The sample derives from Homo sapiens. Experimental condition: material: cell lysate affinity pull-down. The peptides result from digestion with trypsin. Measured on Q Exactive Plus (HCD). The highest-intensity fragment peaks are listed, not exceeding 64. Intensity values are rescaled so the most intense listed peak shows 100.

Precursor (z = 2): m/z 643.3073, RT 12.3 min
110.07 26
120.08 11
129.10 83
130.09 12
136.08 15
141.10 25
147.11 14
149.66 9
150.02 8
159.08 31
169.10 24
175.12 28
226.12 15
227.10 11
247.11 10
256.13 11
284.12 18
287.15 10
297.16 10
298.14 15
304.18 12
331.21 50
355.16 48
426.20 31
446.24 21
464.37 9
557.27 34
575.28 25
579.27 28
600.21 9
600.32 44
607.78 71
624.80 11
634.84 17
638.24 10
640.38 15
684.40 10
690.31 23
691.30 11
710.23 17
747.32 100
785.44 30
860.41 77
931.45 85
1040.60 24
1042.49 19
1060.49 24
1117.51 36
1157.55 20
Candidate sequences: {"(+57.02)-APEALGDEDGVR": 0.85, "something unlisted": 0.15}
PTMs: carbamidomethylation on the N-terminus
Monoisotopic mass: 1284.5946 Da
Explained intensity: 51%
Bonds covered: 10 of 11
From protein: Josephin-2 (JOSD2, Q8TAC2)
Residues: 145-156
Species: Homo sapiens
Assigned peaks:
mz,ion
175.12,y1
226.12,b2
227.10,PE internal
298.14,PEA internal
331.21,y3
355.16,b3
426.20,b4
446.24,y4
557.27,y5-H2O
575.28,y5
579.27,y11++
690.31,y6
747.32,y7
860.41,y8
931.45,y9
1042.49,y10-H2O
1060.49,y10
1157.55,y11